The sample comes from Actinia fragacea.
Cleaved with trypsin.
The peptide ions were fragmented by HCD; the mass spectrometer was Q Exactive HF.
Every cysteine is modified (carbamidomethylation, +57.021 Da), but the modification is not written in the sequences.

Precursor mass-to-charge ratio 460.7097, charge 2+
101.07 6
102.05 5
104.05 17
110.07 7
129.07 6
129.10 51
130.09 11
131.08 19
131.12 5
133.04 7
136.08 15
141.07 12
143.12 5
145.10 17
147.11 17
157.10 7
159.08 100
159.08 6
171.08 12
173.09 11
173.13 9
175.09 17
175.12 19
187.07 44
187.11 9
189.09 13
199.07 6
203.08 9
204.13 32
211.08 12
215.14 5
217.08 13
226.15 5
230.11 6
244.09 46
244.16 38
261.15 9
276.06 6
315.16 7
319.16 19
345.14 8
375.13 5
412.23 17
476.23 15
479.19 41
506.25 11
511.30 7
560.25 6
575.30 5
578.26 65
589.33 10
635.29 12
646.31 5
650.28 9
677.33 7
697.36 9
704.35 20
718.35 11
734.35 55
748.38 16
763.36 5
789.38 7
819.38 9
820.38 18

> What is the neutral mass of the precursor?
Taking the proton mass 1.00728 off the m/z and then multiplying by 2 gives 919.405 Da.

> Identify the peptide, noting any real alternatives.
DAGVVCDGK
Probability correct: 99%

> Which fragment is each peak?
101.07 is int. AG-CO | 129.07 is int. AG | 129.10 is y1-H2O | 130.09 is y1-NH3 | 133.04 is immonium C(cam) | 147.11 is y1 | 157.10 is int. GV | 159.08 is a2 | 187.07 is b2 | 187.11 is y2-NH3 | 204.13 is y2 | 244.09 is b3 | 276.06 is int. CD | 319.16 is y3 | 375.13 is int. VCD | 479.19 is y4 | 560.25 is y5-H2O | 578.26 is y5 | 677.33 is y6 | 734.35 is y7

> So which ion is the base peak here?
Assignment for m/z 159.08: a2, i.e. the first 2 residues (DA), charge 1+, minus CO.